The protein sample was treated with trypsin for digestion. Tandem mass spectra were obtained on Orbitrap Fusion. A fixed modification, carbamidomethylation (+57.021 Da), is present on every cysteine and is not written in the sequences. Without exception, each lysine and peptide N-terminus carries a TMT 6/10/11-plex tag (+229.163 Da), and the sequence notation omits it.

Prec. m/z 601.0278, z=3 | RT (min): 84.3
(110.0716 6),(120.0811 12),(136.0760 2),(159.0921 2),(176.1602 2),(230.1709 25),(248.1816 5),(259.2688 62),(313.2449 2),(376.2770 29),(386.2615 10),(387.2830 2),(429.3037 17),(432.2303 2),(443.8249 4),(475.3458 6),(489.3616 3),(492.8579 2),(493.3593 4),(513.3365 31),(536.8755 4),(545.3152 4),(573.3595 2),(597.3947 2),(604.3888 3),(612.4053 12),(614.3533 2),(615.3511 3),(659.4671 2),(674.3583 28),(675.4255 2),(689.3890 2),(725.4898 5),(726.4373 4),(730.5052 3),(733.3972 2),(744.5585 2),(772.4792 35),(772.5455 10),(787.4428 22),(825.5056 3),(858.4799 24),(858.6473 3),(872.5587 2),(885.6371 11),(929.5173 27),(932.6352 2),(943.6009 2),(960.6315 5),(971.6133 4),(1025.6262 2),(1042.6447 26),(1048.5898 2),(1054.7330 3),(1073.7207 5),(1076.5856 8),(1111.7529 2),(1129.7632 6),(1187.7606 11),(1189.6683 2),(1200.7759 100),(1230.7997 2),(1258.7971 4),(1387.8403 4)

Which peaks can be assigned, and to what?
376.28: y1 | 513.34: y2 | 612.41: y3 | 725.49: y4 | 872.56: y5 | 943.60: y6 | 432.23: b2 | 545.32: b3 | 674.36: b4 | 787.44: b5 | 858.48: b6 | 929.52: b7 | 1076.59: b8 | 1189.67: b9 | 1048.59: a8 | 110.07: imm(H) | 120.08: imm(F) | 230.17: whole tag

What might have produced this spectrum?
  N(+0.98)SIEIAAFLVHK (confidence 98%)